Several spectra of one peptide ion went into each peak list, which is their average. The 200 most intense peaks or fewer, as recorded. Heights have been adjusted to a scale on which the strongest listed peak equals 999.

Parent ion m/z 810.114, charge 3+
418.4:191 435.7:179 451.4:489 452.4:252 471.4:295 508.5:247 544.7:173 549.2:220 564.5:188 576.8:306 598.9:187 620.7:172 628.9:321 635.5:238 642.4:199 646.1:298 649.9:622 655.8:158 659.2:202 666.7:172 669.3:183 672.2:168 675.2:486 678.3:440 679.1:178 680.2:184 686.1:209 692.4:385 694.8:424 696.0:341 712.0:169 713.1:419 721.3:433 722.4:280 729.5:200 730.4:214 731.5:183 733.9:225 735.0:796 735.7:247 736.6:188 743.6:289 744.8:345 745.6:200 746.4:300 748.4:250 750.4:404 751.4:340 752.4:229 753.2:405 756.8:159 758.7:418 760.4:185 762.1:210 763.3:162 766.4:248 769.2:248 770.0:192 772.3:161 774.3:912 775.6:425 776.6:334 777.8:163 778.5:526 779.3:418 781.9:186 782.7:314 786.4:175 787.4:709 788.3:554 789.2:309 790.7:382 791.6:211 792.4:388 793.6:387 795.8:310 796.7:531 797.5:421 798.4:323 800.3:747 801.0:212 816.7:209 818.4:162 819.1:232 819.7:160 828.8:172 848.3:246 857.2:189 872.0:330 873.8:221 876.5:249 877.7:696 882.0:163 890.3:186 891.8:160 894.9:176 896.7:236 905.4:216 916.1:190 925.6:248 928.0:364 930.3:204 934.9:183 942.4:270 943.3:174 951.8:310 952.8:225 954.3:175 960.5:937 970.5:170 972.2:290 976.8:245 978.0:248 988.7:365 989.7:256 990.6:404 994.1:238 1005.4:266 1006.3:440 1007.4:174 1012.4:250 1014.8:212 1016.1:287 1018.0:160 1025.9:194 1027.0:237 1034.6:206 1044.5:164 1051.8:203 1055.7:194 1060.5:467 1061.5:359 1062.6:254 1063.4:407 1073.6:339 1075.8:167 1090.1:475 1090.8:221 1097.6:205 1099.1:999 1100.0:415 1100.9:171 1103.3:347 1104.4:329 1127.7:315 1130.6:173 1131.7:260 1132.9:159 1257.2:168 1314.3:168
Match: [+304.2054]-LMLAHAASAQGISVVEQVSGR (confidence 99%)
Backbone bonds with an ion: 13 of 20
Taxon: Arabidopsis thaliana
Identified fragments: b2 at 549.2, b10 2+ at 649.9, y6 at 675.2, b11 2+ at 678.3, b12 2+ at 735.0, y15 2+ at 744.8, y7 at 774.3, b13 2+ at 778.5, y17 2+ at 848.3, b15 2+ at 877.7, y9 at 960.5, b17 2+ or y20 2+ at 1006.3, b7 at 1012.4, b18 2+ at 1055.7, y10 at 1073.6, b19 2+ at 1099.1, b20 2+ at 1127.7, y11 at 1130.6

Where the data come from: Species sampled: Arabidopsis thaliana. Fragmentation was done with CID. Expect fragment mass errors of up to 0.5 m/z.